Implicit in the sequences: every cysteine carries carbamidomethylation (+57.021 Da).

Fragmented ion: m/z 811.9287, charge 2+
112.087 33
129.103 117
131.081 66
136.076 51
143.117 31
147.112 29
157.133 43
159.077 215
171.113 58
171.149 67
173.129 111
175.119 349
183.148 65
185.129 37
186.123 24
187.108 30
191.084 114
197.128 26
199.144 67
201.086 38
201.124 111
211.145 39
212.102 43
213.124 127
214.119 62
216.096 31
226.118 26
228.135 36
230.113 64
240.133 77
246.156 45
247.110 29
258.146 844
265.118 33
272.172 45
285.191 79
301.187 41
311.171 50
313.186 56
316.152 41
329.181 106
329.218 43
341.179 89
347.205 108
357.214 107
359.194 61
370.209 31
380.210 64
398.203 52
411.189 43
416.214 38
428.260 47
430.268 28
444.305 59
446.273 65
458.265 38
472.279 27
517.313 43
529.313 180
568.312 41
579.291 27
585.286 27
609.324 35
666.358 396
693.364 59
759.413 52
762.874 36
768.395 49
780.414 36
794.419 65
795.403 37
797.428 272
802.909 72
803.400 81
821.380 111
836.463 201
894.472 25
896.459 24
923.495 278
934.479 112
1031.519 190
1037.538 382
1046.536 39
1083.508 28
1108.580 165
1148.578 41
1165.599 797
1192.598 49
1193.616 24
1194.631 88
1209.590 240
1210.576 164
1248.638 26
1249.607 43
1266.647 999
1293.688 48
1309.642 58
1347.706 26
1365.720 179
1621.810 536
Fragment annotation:
ion	m/z
y1+	175.119
y2+	246.156
y3+	347.205
y4+	446.273
y6+	666.358
y8+	836.463
y9+	923.495
y10+	1037.538
y11+	1108.580
y12+	1165.599
y13+	1266.647
y14+	1365.720
b2+	159.077
b3+	258.146
b4+	357.214
b5+	458.265
y4-H2O+	428.260
y12-NH3+	1148.578
y13-H2O+	1248.638
y14-H2O+	1347.706
y16-H2O++	759.413
b3-H2O+	240.133
b7-H2O+	568.312
a2+	131.081
a4+	329.218
a5+	430.268
int AV-CO	143.117
int AV	171.113
int VV-CO	171.149
int VT-CO	173.129
int VV	199.144
int VT	201.124
int TGA-H2O	212.102
int GIG	228.135
int TGA	230.113
int VTGA	329.181
immonium R-NH3	112.087
immonium Y	136.076
Assignment: SAVVTGANSGIGYVTAR (secure)
Modified residues: none | Elemental formula: C69H115N21O24 | Calculated mass: 1621.8424 Da | Precursor error: +0.3 ppm | Share of listed intensity explained: 59% | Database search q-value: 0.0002 | Organism: Streptomyces rimosus | Residues whose order the peaks leave open: S1-A2, G10-I11, G12-Y13

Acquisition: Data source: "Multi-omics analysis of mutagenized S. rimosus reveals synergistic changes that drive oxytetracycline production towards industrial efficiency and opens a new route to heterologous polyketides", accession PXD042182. Sample origin: Streptomyces rimosus subsp. rimosus. Experimental condition: material: cells. Proteolysis was carried out with trypsin. Recorded on Q Exactive HF. These are deconvoluted peaks, so an ion of higher charge, the precursor included, can appear at its 1+ m/z.